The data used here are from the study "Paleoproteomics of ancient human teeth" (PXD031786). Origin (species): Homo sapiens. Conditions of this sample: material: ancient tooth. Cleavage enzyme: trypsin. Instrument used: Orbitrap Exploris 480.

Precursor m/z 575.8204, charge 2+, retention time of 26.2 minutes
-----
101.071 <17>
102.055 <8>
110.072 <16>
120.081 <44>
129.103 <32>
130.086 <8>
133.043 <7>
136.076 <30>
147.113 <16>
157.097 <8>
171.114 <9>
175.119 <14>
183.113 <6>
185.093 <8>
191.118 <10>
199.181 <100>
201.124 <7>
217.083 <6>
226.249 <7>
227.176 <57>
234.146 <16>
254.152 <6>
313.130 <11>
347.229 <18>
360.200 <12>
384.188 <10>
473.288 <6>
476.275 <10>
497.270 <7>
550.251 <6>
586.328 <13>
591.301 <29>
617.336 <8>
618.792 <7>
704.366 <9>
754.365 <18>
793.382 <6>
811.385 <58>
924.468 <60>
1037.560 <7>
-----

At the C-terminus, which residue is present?
It is lysine (K).

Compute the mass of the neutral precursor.
First m/z − 1.00728, then × 2: 1149.626 Da.

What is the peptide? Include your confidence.
LLLGYN[Deamidated]EISK
Match confidence: secure

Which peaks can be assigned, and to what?
y1+ 147.11 | y2+ 234.15 | y3+ 347.23 | y4+ 476.28 | y5+ 591.30 | y6+ 754.37 | y7+ 811.39 | y8+ 924.47 | y9+ 1037.56 | b2+ 227.18 | y1-H2O+ 129.10 | y1-NH3+ 130.09 | y7-H2O+ 793.38 | a2+ 199.18 | int. LG 171.11 | int. IS-H2O 183.11 | int. IS 201.12 | E immonium 102.06 | Y immonium 136.08

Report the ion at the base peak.
What appears at m/z 199.181 is a2+, namely the first 2 residues (LL), charge 1+, minus CO.

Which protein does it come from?
Osteomodulin (OMD, Q99983), residues 167 to 176.

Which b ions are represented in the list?
b2.

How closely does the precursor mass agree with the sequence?
The calculated m/z comes out at 575.8213, for an error of -1.6 ppm.